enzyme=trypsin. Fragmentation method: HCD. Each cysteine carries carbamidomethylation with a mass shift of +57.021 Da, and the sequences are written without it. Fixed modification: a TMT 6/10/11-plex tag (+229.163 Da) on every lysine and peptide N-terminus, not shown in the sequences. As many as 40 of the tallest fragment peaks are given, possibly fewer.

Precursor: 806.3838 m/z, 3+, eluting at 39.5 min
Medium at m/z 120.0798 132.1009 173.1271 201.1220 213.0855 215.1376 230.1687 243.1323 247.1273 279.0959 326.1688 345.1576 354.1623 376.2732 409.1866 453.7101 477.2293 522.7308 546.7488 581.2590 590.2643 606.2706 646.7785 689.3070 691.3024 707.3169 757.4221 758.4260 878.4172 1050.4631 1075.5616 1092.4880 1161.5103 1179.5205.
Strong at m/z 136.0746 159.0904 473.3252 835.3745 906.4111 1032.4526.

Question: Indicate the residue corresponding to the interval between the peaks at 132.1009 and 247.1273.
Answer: The gap equals 115.0264 and corresponds to aspartate (D), which has a residue mass of 115.0269.

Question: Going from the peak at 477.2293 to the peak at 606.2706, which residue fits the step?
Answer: The separation is 129.0413, consistent with glutamate (E) at residue mass 129.0426.

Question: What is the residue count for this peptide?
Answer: 19 residues in total.

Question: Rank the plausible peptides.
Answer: SCETQAWSMAAVLETLYDL [very strong]

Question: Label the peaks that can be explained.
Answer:
mz,ion
132.1009,y1+
136.0746,imm Y
159.0904,imm W
215.1376,internal-TL
230.1687,intact tag
243.1323,internal-LE
247.1273,y2+
279.0959,internal-YD
477.2293,b2+
606.2706,b3+
689.3070,b4-H2O+
707.3169,b4+
835.3745,b5+
878.4172,a6+
906.4111,b6+
1092.4880,b7+
1161.5103,b8-H2O+
1179.5205,b8+

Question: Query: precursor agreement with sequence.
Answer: The m/z calculates to 806.3904, so the error is -8.2 ppm.

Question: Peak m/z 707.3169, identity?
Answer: The signal at m/z 707.3169 corresponds to b4+, namely the first 4 residues (SCET), charge 1+.